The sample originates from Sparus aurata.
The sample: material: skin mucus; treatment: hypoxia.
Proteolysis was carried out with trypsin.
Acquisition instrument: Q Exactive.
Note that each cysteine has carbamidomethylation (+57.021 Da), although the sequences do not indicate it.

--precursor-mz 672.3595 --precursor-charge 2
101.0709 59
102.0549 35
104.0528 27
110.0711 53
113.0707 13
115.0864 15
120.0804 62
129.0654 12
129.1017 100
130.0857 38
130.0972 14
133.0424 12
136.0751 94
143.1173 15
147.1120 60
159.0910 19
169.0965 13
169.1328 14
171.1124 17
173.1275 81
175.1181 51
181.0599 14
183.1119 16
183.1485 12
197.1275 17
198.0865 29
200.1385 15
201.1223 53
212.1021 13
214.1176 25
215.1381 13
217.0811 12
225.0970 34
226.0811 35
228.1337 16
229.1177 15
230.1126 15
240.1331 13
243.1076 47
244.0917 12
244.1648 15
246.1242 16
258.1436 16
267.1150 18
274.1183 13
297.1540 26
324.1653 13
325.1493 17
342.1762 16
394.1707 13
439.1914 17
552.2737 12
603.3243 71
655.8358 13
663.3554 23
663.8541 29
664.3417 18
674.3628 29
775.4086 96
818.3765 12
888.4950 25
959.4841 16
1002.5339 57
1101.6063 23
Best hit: QNVNLTAPIMSR
Reliability: 99%
Modified residues: none; Elemental formula: C56H98N18O18S; Theoretical neutral mass: 1342.7027 Da; Precursor mass error: +1.3 ppm; From protein: DNA replication licensing factor MCM6 (MCM6, A0A671TUN1); Protein positions: 520-531; Organism: Sparus aurata; Neutral mass: 1342.704 Da
Marked peaks:
- y1, 175.1181
- y5, 603.3243
- y6, 674.3628
- y7, 775.4086
- y8, 888.4950
- y9, 1002.5339
- y10, 1101.6063
- b2, 243.1076
- b3, 342.1762
- b2-H2O, 225.0970
- b2-NH3, 226.0811
- b3-H2O, 324.1653
- b3-NH3, 325.1493
- b4-NH3, 439.1914
- b5-NH3, 552.2737
- a1, 101.0709
- p-H2O²⁺, 663.3554
- immonium M, 104.0528
- p-H2O²⁺ iso1, 663.8541